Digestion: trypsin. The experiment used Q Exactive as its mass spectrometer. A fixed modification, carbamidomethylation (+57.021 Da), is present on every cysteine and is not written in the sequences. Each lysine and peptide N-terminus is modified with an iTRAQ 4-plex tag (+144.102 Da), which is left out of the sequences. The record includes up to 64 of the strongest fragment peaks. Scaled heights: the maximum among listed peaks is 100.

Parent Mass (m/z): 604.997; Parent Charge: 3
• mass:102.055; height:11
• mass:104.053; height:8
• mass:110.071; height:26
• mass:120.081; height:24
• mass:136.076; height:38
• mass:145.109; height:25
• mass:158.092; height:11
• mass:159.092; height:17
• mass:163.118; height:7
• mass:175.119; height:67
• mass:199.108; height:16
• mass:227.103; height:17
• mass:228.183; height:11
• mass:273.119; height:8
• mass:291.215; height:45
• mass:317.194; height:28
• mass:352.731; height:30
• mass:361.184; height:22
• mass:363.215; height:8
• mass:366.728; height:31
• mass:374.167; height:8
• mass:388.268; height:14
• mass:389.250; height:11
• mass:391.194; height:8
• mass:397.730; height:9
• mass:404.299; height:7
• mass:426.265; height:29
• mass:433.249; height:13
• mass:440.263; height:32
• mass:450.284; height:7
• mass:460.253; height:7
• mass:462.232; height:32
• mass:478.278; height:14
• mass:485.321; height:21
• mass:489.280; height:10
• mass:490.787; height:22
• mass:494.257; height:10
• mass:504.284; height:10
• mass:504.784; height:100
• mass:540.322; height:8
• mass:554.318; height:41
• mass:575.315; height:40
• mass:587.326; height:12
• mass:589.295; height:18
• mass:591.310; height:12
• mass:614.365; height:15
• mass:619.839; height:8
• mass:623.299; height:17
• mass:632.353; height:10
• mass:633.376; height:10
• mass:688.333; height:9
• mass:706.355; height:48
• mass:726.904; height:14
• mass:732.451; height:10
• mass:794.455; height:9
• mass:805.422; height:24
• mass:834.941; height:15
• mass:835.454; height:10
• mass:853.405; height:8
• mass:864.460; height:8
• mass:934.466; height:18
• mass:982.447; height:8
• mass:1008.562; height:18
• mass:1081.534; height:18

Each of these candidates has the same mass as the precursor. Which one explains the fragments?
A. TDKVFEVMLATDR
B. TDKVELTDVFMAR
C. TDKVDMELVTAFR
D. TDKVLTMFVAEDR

The answer is A. The b and y ions that match come to 19 for A, 8 for B, 9 for C and 9 for D.

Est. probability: 99%
Interpreted peaks:
imm. E 102.055
imm. M 104.053
imm. F 120.081
whole tag 145.109
y1-NH3 158.092
y1 175.119
y2-NH3 273.119
b3^2 317.194
b2 361.184
b4^2 366.728
y3-NH3 374.167
y3 391.194
b5^2 440.263
y4 462.232
b6^2 504.784
b7^2 554.318
y5 575.315
b8^2 619.839
b3 633.376
y6 706.355
y11^2 726.904
b4 732.451
y7 805.422
y8 934.466
b6 1008.562
y9 1081.534